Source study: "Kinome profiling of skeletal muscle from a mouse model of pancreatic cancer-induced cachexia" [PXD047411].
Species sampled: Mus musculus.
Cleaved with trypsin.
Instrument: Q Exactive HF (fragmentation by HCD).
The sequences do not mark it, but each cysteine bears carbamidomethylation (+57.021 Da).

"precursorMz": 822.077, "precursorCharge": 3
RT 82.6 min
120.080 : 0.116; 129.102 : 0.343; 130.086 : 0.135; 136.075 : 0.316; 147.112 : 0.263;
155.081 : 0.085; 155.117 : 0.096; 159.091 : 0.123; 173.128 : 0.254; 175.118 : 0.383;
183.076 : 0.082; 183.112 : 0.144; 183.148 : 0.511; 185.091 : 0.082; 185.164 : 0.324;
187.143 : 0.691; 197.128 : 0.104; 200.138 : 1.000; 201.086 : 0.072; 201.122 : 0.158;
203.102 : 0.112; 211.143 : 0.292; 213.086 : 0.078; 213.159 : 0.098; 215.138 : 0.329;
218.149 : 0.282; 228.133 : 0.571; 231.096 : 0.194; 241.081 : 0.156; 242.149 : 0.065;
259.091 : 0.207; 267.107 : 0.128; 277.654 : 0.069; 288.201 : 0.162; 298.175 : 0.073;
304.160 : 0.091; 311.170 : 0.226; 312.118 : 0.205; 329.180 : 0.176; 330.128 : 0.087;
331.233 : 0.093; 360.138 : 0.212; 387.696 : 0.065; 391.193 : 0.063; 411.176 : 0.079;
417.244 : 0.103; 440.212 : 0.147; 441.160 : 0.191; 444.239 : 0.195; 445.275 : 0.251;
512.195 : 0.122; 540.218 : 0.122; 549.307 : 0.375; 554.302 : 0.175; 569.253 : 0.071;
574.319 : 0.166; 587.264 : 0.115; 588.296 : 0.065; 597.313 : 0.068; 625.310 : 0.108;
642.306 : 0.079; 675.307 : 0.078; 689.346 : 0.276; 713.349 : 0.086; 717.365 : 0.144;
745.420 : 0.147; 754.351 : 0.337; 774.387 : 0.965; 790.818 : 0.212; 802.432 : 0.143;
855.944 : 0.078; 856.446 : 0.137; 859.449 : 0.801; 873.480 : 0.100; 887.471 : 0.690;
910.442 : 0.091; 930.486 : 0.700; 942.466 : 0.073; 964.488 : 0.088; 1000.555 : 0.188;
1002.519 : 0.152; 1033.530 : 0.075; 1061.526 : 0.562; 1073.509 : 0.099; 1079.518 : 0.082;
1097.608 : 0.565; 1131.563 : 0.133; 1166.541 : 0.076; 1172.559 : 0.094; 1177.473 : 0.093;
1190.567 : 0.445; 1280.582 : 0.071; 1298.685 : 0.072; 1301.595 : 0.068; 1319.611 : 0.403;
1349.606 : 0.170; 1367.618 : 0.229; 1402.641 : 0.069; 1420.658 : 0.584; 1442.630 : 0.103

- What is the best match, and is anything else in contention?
  TISWHEPLSDGGSPILGYHIER
Confidence in the match: confident

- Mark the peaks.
  175.118: y1; 304.160: y2; 417.244: y3; 554.302: y4; 277.654: y4++; 717.365: y5; 774.387: y6; 387.696: y6++; 887.471: y7; 444.239: y7++; 1000.555: y8; 1097.608: y9; 549.307: y9++; 1298.685: y12; 855.944: y16++; 215.138: b2; 625.310: b5; 754.351: b6; 964.488: b8; 1166.541: b10; 1280.582: b12; 1367.618: b13; 1073.509: y19-NH3++; 197.128: b2-H2O; 1349.606: b13-H2O; 675.307: b13-H2O++; 187.143: a2; 597.313: a5; 298.175: int PLS; 411.176: int SWH; 540.218: int SWHE; 136.075: imm Y; 159.091: imm W; 856.446: y16++ iso1

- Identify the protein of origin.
  Titin (Ttn, A2ASS6), residues 23065 to 23086.

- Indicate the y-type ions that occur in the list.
  y1, y2, y3, y4, y5, y6, y7, y8, y9, y12 and y16.